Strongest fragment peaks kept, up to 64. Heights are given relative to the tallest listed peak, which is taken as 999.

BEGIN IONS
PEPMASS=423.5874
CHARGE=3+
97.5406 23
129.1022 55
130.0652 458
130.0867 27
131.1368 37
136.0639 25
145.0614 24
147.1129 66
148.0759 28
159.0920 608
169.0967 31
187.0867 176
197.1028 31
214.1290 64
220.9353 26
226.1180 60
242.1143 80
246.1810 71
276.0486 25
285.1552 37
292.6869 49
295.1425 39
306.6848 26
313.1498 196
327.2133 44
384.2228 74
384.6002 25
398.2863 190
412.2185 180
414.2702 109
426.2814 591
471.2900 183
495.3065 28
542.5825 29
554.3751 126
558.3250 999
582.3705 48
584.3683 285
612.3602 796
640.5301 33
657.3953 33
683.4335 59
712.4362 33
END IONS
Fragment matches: 129.10 = y1-H2O; 130.09 = y1-NH3; 145.06 = int(SG); 147.11 = y1; 159.09 = imm(W); 169.10 = int(PA); 197.10 = b2-NH3; 214.13 = b2; 226.12 = int(GPA); 242.11 = int(SGP); 246.18 = y2; 306.68 = b5^2; 313.15 = int(SGPA); 327.21 = b3; 398.29 = a4; 414.27 = y4; 426.28 = b4; 471.29 = y5; 558.33 = y6; 584.37 = a5; 612.36 = b5; 657.40 = y7
Top hit: GRIVWVSGPAVK
P(correct): 0.99
Elemental formula: C59H97N17O14
Calculated monoisotopic mass: 1267.7401 Da
Bonds covered: 9 of 11
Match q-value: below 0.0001
Protein: A-type ATP synthase subunit A (atpA, A0A060HN08)
Protein positions: 5-16
Species: Nitrososphaera viennensis
Precursor neutral mass: 1267.740 Da
Order taken from the database: G1-R2, P9-A10

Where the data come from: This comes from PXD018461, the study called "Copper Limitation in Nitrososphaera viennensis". Sample organism: Nitrososphaera viennensis EN76. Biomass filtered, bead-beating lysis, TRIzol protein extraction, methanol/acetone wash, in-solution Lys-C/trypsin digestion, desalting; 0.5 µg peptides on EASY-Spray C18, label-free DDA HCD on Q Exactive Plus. Recorded for this sample: strain: EN76; material: cells; treatment: copper limitation (TETA chelator); time: 13 days; extract: TRIzol protein extract. Digestion was done with trypsin. Acquisition was done on Q Exactive Plus. Peaks come from MaxQuant's processed lists, in which most multiply charged fragments are given as 1+.